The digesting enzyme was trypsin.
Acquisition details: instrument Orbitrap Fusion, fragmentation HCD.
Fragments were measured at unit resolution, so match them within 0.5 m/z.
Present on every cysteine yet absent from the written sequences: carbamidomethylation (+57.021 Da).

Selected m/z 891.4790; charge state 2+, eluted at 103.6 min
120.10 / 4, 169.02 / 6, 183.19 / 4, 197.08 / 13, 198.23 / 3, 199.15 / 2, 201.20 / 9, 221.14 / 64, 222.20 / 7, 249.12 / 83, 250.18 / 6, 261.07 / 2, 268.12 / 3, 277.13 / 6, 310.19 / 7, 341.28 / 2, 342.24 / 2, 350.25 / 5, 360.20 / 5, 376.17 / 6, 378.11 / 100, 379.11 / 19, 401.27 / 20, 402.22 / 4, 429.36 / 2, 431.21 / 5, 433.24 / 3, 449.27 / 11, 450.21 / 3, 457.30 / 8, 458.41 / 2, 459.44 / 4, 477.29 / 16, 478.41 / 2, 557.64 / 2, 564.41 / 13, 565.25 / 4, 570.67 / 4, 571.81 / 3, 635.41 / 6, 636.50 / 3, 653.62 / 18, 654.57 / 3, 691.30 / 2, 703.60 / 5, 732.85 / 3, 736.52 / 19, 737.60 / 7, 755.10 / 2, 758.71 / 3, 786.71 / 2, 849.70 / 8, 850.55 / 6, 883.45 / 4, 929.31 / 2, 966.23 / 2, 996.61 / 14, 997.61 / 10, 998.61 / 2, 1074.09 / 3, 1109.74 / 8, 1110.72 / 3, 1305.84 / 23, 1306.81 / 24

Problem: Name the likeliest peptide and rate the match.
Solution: TFEVPVIFITAYPER
Estimated confidence: 99%

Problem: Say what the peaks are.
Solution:
ion	m/z
y3	401.27
y4	564.41
y5	635.41
y6	736.52
y8	996.61
y9	1109.74
y11	1305.84
y11++	653.62
b2	249.12
b3	378.11
b4	477.29
b3-H2O	360.20
b4-H2O	459.44
a2	221.14
a3	350.25
a4	449.27
immonium F	120.10
b3 isotope	379.11
y3 isotope	402.22
b4 isotope	478.41
y4 isotope	565.25
y5 isotope	636.50
y6 isotope	737.60
y8 isotope	997.61
y9 isotope	1110.72